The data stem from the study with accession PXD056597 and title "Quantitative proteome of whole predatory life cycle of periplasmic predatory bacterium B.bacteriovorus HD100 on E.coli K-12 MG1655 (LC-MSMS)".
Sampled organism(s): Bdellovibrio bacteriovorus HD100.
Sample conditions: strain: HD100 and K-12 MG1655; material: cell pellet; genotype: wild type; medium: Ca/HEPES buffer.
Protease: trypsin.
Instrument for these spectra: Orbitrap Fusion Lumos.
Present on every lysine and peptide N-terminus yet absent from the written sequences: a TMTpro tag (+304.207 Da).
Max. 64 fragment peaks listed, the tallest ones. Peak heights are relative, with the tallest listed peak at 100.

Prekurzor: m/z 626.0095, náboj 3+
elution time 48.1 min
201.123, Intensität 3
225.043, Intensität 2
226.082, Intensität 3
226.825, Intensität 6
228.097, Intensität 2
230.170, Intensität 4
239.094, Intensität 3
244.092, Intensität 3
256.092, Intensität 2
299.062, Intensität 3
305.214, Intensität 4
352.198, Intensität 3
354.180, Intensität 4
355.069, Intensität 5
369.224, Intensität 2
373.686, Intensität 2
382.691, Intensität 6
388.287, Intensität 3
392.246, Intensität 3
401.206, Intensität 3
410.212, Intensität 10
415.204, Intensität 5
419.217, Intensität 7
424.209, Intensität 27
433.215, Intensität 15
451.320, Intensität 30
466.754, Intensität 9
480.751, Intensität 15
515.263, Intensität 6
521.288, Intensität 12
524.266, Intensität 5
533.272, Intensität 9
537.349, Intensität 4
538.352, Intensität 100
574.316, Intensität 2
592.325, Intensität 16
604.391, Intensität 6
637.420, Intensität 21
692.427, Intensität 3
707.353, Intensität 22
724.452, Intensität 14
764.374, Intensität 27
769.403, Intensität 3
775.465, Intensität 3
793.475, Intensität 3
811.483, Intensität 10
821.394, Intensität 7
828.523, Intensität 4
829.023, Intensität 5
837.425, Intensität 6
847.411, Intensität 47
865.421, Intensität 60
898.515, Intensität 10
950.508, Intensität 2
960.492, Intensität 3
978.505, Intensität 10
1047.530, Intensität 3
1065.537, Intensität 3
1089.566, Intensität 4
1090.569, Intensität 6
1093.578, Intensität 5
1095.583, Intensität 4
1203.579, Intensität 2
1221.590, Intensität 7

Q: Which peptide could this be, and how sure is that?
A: SEADGTLSSSVSK
Match probability: 99%
Close rivals: none found

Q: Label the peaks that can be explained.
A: [(538.352, "y2"), (865.421, "b6"), (847.411, "b6-H2O"), (451.320, "y1"), (764.374, "b5"), (707.353, "b4"), (637.420, "y3"), (592.325, "b3"), (724.452, "y4"), (521.288, "b2"), (978.505, "b7"), (898.515, "y6"), (811.483, "y5"), (1221.590, "b10-H2O"), (837.425, "a6"), (305.214, "intact tag"), (392.246, "b1"), (201.123, "internal LS"), (244.092, "internal ADG"), (960.492, "b7-H2O"), (1065.537, "b8"), (1047.530, "b8-H2O"), (793.475, "y5-H2O"), (574.316, "b3-H2O"), (950.508, "a7")]

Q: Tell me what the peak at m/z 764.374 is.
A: m/z 764.374 = b5; the first 5 residues (SEADG), charge 1+.

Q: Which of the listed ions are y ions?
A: y1, y2, y3, y4, y5 and y6.

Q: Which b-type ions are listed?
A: b1, b2, b3, b4, b5, b6, b7 and b8.

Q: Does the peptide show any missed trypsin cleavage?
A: Zero missed sites.